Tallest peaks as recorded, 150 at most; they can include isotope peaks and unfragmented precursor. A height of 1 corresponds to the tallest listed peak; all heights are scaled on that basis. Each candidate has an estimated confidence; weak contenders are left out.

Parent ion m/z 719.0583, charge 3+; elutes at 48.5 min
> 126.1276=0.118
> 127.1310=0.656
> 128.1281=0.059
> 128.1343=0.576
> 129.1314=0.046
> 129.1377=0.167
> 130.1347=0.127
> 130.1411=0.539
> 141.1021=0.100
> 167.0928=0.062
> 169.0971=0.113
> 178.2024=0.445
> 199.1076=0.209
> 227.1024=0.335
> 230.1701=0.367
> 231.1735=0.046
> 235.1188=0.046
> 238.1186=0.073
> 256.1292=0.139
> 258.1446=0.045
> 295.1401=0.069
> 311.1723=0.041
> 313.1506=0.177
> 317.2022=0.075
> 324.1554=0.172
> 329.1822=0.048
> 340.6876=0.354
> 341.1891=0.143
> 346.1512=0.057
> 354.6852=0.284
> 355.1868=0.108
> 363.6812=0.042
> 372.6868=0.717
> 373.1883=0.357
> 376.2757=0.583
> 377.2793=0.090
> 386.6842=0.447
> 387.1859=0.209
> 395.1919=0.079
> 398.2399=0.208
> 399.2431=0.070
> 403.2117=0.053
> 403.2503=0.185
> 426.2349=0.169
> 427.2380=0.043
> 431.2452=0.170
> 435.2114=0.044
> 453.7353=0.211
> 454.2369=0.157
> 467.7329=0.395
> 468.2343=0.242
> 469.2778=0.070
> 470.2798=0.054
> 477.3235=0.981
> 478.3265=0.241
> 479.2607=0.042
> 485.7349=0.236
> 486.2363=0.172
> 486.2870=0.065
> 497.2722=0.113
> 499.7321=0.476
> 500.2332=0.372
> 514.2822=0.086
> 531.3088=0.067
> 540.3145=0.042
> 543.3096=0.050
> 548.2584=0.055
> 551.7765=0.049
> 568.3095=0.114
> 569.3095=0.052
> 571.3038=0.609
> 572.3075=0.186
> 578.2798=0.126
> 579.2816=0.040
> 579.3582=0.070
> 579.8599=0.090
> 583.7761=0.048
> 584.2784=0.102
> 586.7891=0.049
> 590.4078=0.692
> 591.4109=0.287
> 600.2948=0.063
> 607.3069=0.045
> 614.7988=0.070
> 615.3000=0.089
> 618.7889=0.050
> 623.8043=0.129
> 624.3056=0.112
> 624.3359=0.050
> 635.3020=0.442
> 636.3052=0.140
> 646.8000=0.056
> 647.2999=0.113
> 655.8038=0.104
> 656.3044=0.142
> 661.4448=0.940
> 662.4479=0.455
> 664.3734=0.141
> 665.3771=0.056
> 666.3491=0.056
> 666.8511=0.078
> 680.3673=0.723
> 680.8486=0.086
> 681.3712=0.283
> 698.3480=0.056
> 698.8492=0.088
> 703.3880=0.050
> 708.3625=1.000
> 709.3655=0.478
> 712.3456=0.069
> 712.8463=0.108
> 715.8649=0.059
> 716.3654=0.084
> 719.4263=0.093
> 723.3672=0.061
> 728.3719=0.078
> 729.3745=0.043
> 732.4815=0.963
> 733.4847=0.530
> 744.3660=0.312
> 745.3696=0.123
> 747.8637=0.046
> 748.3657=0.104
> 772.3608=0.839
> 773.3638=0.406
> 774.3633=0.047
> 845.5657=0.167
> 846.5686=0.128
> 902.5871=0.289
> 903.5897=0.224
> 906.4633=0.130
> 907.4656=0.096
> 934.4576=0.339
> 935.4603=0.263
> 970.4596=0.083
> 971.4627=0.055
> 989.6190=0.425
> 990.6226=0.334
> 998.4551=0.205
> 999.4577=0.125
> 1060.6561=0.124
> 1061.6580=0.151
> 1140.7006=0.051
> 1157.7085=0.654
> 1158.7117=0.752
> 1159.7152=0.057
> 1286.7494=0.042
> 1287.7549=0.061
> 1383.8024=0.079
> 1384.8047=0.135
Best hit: (tmt)-SNM(ox)GHPEPASGLAALTK(tmt) [0.99]
Modified residues: a TMT 6/10/11-plex tag on the N-terminus, oxidation on M3 and a TMT 6/10/11-plex tag on K17 | Elemental formula: C87[13C]8H157N23[15N]2O29S | Monoisotopic mass: 2154.1509 Da | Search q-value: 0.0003
Interpreted peaks:
ion	m/z
reporter ion	126.13
reporter ion	127.13
reporter ion	128.13
reporter ion	128.13
reporter ion	129.13
reporter ion	129.14
reporter ion	130.13
reporter ion	130.14
int(PA-CO)	141.10
int(PA)	169.10
int(PE-CO)	199.11
int(PE)	227.10
tag ion	230.17
tag ion isotope	231.17
int(HP)	235.12
int(PAS-H2O)	238.12
int(PAS)	256.13
int(SGL)	258.14
int(PASG)	313.15
b1	317.20
int(PEP)	324.16
int(ASGL)	329.18
y1	376.28
y1 isotope	377.28
b5++	386.68
b5++ isotope	387.19
int(PEPA)	395.19
a2	403.25
int(PASGL)	426.23
int(PASGL) isotope	427.24
b2	431.25
b6++	435.21
y2	477.32
y2 isotope	478.33
int(PASGLA)	497.27
b7++	499.73
b7++ isotope	500.23
b3-CH4SO	514.28
b8++	548.26
b4-CH4SO	571.30
b4-CH4SO isotope	572.31
b3	578.28
b3 isotope	579.28
y10++	579.36
y10++ isotope	579.86
b9++	583.78
y3	590.41
y3 isotope	591.41
a4	607.31
b4	635.30
b4 isotope	636.31
b11-H2O++	646.80
b11++	655.80
b11++ isotope	656.30
y4	661.44
y4 isotope	662.45
b5-CH4SO	708.36
b5-CH4SO isotope	709.37
b12++	712.35
b12++ isotope	712.85
y5	732.48
y5 isotope	733.48
a5	744.37
a5 isotope	745.37
b13++	747.86
b5	772.36
b5 isotope	773.36
b5 2nd isotope	774.36
y6	845.57
y6 isotope	846.57
y7	902.59
y7 isotope	903.59
b7-CH4SO	934.46
b7-CH4SO isotope	935.46
a7	970.46
a7 isotope	971.46
y8	989.62
y8 isotope	990.62
b7	998.46
b7 isotope	999.46
y9	1060.66
y9 isotope	1061.66
y10	1157.71
y10 isotope	1158.71
y10 2nd isotope	1159.72
y11	1286.75
y11 isotope	1287.75
y12	1383.80

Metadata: This one is from Mus musculus. Sample conditions: run type: fraction series; material: liver; genotype: Hlcs floxed; time: 24 h fasted; tmt mix: eGFP-injected control and iCre-injected Hlcs liver knockout; fraction: 3. Digestion: trypsin. Instrument: Orbitrap Fusion Lumos; fragmentation: HCD.